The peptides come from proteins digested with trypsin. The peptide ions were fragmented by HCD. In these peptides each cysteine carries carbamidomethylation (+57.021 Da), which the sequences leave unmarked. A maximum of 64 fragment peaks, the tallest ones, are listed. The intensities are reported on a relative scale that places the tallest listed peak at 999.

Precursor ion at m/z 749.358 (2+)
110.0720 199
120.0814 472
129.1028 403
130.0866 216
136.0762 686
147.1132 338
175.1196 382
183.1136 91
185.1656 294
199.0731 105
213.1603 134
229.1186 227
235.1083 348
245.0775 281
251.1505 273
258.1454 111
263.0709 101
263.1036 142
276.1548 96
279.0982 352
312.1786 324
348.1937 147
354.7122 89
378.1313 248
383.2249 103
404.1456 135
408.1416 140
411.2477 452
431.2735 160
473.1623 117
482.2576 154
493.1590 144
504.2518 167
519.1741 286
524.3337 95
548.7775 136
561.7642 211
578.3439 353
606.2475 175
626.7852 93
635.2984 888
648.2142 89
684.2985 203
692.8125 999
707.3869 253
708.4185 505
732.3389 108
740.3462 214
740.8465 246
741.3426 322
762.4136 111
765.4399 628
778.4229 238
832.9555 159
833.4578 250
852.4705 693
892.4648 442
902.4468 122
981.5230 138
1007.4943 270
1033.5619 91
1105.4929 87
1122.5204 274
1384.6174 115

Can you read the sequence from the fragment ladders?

For the precursor at m/z 749.358 in charge state 2+, the neutral mass is 1496.701 Da.

The y ions, taken from the C-terminus, build up from water plus a proton (19.018):
y1 147.1132: +128.0954 = K
y3 431.2735: +284.1603 = a gap that fits Q + R (order open)
y4 578.3439: +147.0704 = F
y5 707.3869: +129.0430 = E
y6 778.4229: +71.0360 = A
y7 892.4648: +114.0419 = N
y8 1007.4943: +115.0295 = D
y9 1122.5204: +115.0261 = D
y11 1384.6174: +262.0970 = a gap that fits D + F, or M + M (order open)
Step from the last y ion to MH+: 113.09 = L/I

b ladder, starting at 1.007 for a proton, read from the N-terminus:
b2 229.1186: +228.1113 = a gap that fits D + L/I, or E + V, or M + P (order open)
b(n) 606.2475: +377.1289 = a gap, not read here

The complement of y 1384.6174 lies 115.02 from b 229.1186: perhaps D
The complement of y 1122.5204 lies 147.08 from b 229.1186: F

Putting the steps together: L<gap 115.02>FDDNAEF<gap 284.1603>K. This is not a full sequence. Mass does not tell L from I, so L stands for either.

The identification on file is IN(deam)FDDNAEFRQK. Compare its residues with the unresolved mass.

Gap 115.02 -> N(deam) (115.027)
Gap 284.1603 -> RQ (284.160)
Its calculated mass is 1496.690 Da, and the precursor gives 1496.701.

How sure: 0.99
What each peak is: 120.0814 immonium F; 129.1028 y1-H2O; 130.0866 y1-NH3; 147.1132 y1; 229.1186 b2; 235.1083 internal-N(deam)F-CO; 258.1454 y2-NH3; 263.1036 internal-N(deam)F; 348.1937 a3; 378.1313 internal-N(deam)FD; 431.2735 y3; 493.1590 internal-N(deam)FDD; 504.2518 y8²⁺; 561.7642 y9²⁺; 578.3439 y4; 606.2475 b5; 626.7852 y10-NH3²⁺; 635.2984 y10²⁺; 684.2985 y11-NH3²⁺; 692.8125 y11²⁺; 707.3869 y5; 740.3462 precursor-H2O²⁺; 740.8465 precursor-NH3²⁺; 741.3426 precursor-NH3²⁺ M+1; 778.4229 y6; 892.4648 y7; 1007.4943 y8; 1105.4929 y9-NH3; 1122.5204 y9; 1384.6174 y11